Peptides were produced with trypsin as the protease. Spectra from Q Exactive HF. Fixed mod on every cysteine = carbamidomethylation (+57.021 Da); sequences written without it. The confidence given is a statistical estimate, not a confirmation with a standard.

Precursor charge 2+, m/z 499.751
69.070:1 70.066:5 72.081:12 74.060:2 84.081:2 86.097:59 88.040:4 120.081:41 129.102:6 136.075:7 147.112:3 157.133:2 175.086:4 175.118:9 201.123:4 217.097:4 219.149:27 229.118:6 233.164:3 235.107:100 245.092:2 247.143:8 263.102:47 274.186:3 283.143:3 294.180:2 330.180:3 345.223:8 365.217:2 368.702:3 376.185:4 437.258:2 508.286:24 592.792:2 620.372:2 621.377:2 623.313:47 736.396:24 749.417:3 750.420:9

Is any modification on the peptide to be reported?
No, nothing to report.

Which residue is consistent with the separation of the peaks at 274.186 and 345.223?
Spacing 71.037 -> alanine (A), residue mass 71.037.

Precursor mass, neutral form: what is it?
997.487 Da [(m/z − 1.00728) × 2].

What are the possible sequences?
DFIDYAVR - very high

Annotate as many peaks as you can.
72.081: immonium V, 86.097: immonium L/I, 88.040: a1, 120.081: immonium F, 136.075: immonium Y, 175.118: y1, 201.123: ID-CO internal, 229.118: ID internal, 235.107: a2, 245.092: b2-H2O, 263.102: b2, 274.186: y2, 345.223: y3, 368.702: y6²⁺, 376.185: b3, 508.286: y4, 623.313: y5, 736.396: y6

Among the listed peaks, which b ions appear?
b2 and b3.

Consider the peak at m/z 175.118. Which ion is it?
The ion observed at m/z 175.118 is y1. It represents the last residue (R), charge 1+.

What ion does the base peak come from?
m/z 235.107 is assigned as a2, that is, the first 2 residues (DF), charge 1+, minus CO.

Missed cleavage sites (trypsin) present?
Count: 0.